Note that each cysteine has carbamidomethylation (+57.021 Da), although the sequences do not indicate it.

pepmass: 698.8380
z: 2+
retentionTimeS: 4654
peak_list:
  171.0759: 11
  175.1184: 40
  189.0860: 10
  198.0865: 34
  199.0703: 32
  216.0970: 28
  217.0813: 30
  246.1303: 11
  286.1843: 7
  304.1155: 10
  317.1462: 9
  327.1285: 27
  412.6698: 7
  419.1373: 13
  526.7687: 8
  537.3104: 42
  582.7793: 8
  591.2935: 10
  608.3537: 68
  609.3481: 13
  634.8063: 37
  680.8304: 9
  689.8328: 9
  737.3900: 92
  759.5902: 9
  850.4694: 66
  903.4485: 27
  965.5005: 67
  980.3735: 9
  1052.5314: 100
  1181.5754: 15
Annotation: y1 175.1184, y4 537.3104, y5 608.3537, y6 737.3900, y7 850.4694, y8 965.5005, y9 1052.5314, y9^2 526.7687, y10 1181.5754, y10^2 591.2935, y11^2 634.8063, b3 216.0970, y2-NH3 286.1843, y10-NH3^2 582.7793, b3-H2O 198.0865, b4-H2O 327.1285, parent-H2O^2 689.8328, int SE-CO 189.0860, int SE-H2O 199.0703, int SE 217.0813, int SESD 419.1373
First choice: GASESDLEASFKR
Est. probability: 99%
Modified residues: none; Theoretical neutral mass: 1395.6630 Da; Precursor mass error: -1.1 ppm; Explained intensity: 87%; Cleavages seen: 9 of 12; Protein: Succinate dehydrogenase flavoprotein subunit (sdhA, Q9I3D5); Protein positions: 433-445; Organism: Pseudomonas aeruginosa; Precursor neutral mass: 1395.661 Da

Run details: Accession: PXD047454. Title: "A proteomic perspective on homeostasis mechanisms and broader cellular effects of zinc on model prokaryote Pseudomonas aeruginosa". This sample is of Pseudomonas aeruginosa PAO1 origin. Experimental condition: material: cells; medium: M9 minimal medium; time: 16 h (mid-log phase). Protease used: trypsin. Analysis was carried out on Q Exactive.